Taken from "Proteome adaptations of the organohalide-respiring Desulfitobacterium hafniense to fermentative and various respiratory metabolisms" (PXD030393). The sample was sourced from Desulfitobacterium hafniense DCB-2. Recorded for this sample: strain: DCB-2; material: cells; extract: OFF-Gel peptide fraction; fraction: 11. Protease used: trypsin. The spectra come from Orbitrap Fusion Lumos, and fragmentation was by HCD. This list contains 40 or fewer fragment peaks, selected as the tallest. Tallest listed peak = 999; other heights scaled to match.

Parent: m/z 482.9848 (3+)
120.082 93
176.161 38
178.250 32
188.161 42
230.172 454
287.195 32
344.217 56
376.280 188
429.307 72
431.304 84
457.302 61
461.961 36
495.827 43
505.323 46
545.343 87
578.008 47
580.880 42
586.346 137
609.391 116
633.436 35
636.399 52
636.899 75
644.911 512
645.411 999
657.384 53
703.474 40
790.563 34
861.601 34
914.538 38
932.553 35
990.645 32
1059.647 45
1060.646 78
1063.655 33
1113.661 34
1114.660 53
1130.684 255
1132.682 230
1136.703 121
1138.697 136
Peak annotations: 376.28 y1 +K[+229.1629] | 790.56 y3 +GK[+229.1629] | 861.60 y4 +A | 431.30 y4++ | 990.65 y5 +E | 495.83 y5++ | 580.88 y7++ +GI | 287.20 b1 +[+229.1629]-G | 344.22 b2 +G | 457.30 b3 +I | 586.35 b4 +E | 657.38 b5 +A | 429.31 a3 | 230.17 cleaved tag
Peptide call: [+229.1629]-GGIEAGK[+229.1629]K[+229.1629]
Confidence: near certain, 99%
Formula: C56[13C]12H118N13[15N]3O17
Calculated monoisotopic mass: 1445.9174 Da
Precursor error: +10.4 ppm
Bonds covered: 6 of 7
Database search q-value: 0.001
Protein match: O-acetylhomoserine/O-acetylserine sulfhydrylase (Dhaf_1146, B8G0Z0)
Position in protein: 350-357
Observed mass: 1445.933 Da
Order not shown by the fragments: G6-K7